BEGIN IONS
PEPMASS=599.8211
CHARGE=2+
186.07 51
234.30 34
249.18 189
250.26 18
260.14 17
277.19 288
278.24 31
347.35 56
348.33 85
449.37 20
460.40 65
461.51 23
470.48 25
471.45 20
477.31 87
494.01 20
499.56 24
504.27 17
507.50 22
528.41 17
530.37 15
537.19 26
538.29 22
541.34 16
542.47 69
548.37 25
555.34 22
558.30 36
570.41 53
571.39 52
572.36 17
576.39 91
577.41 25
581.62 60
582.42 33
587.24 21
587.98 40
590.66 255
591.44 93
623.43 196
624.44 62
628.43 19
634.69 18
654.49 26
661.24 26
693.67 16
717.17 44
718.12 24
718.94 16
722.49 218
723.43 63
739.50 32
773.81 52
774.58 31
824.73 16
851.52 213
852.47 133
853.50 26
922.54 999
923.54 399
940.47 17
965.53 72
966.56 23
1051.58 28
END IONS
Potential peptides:
1. FEAEVYILSK - confident, 99%
PTMs: none
Formula: C57H87N11O17
Monoisotopic mass: 1197.6281 Da
Precursor error: -0.4 ppm
Share of listed intensity explained: 73%
Bonds covered: 8 of 9
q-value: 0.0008
What each peak is: 234.30 = y(2); 347.35 = y(3); 460.40 = y(4); 623.43 = y(5); 722.49 = y(6); 851.52 = y(7); 922.54 = y(8); 1051.58 = y(9); 277.19 = b(2); 348.33 = b(3); 477.31 = b(4); 576.39 = b(5); 739.50 = b(6); 965.53 = b(8); 558.30 = b(5)-H2O; 249.18 = a(2); 548.37 = a(5); 590.66 = precursor-H2O++; 461.51 = y(4) 13C; 577.41 = b(5) 13C; 624.44 = y(5) 13C; 723.43 = y(6) 13C; 923.54 = y(8) 13C; 966.56 = b(8) 13C

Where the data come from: The study's record names Bathymodiolus thermophilus and Bathymodiolus azoricus. Experimental condition: material: gill tissue. The sample was digested using trypsin. Fragments were measured at unit resolution, so match them within 0.5 m/z.